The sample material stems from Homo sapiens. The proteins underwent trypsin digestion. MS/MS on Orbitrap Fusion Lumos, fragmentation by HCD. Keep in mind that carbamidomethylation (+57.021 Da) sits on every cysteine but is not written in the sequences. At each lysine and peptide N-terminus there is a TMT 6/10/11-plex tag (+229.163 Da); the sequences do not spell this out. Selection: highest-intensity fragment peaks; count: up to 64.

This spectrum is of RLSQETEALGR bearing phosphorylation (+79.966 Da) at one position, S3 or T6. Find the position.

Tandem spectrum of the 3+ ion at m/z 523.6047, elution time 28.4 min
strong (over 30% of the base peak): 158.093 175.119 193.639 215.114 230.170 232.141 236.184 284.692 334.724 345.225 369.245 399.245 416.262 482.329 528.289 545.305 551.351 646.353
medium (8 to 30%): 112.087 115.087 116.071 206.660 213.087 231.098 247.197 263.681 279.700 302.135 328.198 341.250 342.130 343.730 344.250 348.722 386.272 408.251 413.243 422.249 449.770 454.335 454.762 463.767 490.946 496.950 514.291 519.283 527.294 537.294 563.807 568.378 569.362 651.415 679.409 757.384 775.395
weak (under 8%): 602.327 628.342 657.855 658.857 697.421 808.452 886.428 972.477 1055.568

S3 is the modified position, so the peptide reads RLS(ph)QETEALGR. S3 fits y6 at 646.353 and y7 at 775.395; the alternative, T6, fails to.

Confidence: 99%
Marked peaks:
  193.639 b1 2+
  284.692 b3-H3PO4 2+
  175.119 y1
  416.262 y4
  158.093 y1-NH3
  215.114 y2-NH3
  646.353 y6
  528.289 b7-H3PO4 2+
  545.305 y5
  232.141 y2
  230.170 whole tag
  482.329 b2-NH3
  345.225 y3
  231.098 int ET
  568.378 b3-H3PO4
  302.135 int TEA
  112.087 imm. R-NH3
  328.198 y3-NH3
  527.294 y5-H2O
  348.722 b4-H3PO4 2+
  413.243 b5-H3PO4 2+
  463.767 b6-H3PO4 2+
  386.272 b1
  213.087 int ET-H2O
  490.946 precursor-H3PO4 3+
  757.384 y7-H2O
  775.395 y7
  563.807 b8-H3PO4 2+
  972.477 y9-H3PO4
  1055.568 b7-H3PO4
  886.428 y8-NH3
  628.342 y6-H2O